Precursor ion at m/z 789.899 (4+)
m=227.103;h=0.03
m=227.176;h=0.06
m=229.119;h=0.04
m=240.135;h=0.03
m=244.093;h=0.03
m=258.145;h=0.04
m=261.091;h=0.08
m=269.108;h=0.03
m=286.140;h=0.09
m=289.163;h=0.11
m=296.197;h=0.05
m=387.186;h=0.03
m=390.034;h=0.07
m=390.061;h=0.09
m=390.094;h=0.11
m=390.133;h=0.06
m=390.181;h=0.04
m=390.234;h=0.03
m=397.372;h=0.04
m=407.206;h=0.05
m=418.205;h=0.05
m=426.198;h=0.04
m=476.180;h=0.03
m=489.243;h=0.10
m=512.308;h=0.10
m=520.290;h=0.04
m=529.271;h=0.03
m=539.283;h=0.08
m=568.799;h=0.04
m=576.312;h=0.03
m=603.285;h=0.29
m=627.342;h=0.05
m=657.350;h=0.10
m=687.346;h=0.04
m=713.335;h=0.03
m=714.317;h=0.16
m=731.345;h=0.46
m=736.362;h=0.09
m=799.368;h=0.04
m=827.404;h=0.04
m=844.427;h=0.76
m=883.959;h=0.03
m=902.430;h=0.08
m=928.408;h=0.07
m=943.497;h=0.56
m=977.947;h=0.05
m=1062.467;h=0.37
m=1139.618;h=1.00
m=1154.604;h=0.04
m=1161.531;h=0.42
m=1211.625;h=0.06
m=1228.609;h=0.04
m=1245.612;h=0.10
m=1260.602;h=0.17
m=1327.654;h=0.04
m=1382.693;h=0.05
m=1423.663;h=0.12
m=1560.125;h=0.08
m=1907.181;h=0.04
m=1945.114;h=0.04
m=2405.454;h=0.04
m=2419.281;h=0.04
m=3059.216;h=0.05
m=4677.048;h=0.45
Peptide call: IIGIDLGTTNSC[Carbamidomethyl]VAVMEGGEPVVIQNAEGGR (very likely, 90%)
Modified residues: carbamidomethylation on C12
Chemical formula: C132H222N38O47S2
Monoisotopic mass: 3155.5591 Da
Cleavages seen: 12 of 30
From protein: Chaperone protein DnaK (dnaK, A0A0B7GVT9)
Measured neutral mass: 3155.567 Da
Annotation: y11 at 1139.618; y8 at 844.427; y9 at 943.497; y7 at 731.345; y6 at 603.285; y7-NH3 at 714.317; y3 at 289.163; b12 at 1245.612; y5 at 489.243; b5 at 512.308; internal GID at 286.140; internal ME at 261.091; b2 at 227.176; y14 at 1382.693; internal PVV at 296.197; y4 at 418.205; y8-NH3 at 827.404; b13-NH3 at 1327.654; internal ID at 229.119; internal EGG at 244.093; y7-H2O at 713.335; internal DLGT at 387.186; internal EP at 227.103

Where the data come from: The sample: organism: Treponema phagedenis; material: cell pellet. Protease for the digest: trypsin. Spectrometer: Q Exactive.